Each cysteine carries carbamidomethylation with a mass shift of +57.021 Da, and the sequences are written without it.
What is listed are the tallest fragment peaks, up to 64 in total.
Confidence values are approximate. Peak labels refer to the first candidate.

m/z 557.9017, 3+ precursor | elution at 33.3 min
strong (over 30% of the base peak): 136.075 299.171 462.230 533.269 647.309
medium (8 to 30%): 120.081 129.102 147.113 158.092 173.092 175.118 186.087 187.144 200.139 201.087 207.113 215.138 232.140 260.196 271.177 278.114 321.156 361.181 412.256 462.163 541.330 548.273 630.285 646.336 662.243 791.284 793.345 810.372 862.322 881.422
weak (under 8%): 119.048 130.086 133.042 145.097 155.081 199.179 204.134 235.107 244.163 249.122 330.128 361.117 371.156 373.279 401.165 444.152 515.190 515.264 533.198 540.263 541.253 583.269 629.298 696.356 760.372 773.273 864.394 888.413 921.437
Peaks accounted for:
- 175.118: y1 +R
- 232.140: y2 +G
- 361.181: y3 +E
- 462.230: y4 +T
- 533.269: y5 +A
- 647.309: y6 +N
- 810.372: y7 +Y
- 201.087: b2 +AE
- 361.117: b3 +C
- 462.163: b4 +T
- 533.198: b5 +A
- 662.243: b6 +E
- 791.284: b7 +E
- 862.322: b8 +A
- 158.092: y1-NH3
- 629.298: y6-H2O
- 630.285: y6-NH3
- 793.345: y7-NH3
- 444.152: b4-H2O
- 515.190: b5-H2O
- 773.273: b7-H2O
- 173.092: a2
- 186.087: int(NA)
- 207.113: int(AY-CO)
- 235.107: int(AY)
- 278.114: int(YN)
- 330.128: int(AEE)
- 401.165: int(AEEA)
- 133.042: immonium C(cam)
- 136.075: immonium Y
Putative peptide: AECTAEEAYNATEGR
Probability: 99%
Competing matches: none found
Mods: only the fixed ones
Chemical formula: C66H102N20O29S
Bonds covered: 13 of 14

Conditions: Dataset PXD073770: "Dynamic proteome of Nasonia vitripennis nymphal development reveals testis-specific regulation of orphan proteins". Sample origin: Nasonia vitripennis. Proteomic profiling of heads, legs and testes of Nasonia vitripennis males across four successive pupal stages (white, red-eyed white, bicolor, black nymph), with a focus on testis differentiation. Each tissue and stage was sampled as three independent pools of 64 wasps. Protease: trypsin. What were the spectra measured on? Q Exactive HF.